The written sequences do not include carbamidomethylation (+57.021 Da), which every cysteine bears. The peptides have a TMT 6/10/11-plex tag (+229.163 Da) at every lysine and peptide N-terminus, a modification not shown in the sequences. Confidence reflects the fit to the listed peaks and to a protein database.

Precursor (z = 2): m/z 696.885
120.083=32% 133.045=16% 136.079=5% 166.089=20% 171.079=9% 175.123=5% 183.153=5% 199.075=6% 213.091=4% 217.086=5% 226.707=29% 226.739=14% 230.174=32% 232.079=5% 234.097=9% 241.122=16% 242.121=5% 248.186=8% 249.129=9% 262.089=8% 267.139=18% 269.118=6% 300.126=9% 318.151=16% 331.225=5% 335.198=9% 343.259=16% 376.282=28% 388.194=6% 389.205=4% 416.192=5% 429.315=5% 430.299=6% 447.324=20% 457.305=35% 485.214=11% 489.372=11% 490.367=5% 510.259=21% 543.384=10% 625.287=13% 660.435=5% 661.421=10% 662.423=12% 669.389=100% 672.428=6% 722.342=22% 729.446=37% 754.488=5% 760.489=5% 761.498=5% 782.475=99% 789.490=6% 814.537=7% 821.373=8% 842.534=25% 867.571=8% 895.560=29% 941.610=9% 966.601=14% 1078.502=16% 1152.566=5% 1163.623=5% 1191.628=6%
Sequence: LNPDLIACTF
Posterior probability: 0.99
Molecular formula: C60[13C]4H102N13[15N]O18S
Peptide ends: one end was not made by the enzyme
Stretches of unproven order: P3-D4
Peak labels: b4 (669.389); b5 (782.475); b2 (457.305); Imm-F (120.083); intact tag (230.174); b6 (895.560); y1 (166.089); y2 (267.139); b1 (343.259); Imm-C(cam) (133.045); b7 (966.601); y2-H2O (249.129); internal-CT-CO (234.097); a6 (867.571); internal-CT (262.089); internal-AC (232.079); a5 (754.488); internal-PD (213.091)

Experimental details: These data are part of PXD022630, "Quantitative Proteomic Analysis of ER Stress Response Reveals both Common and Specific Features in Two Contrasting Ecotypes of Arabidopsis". organism=Arabidopsis thaliana. Sample conditions: material: whole seedlings. Proteins were proteolysed with trypsin. Instrument: Q Exactive (fragmentation by HCD).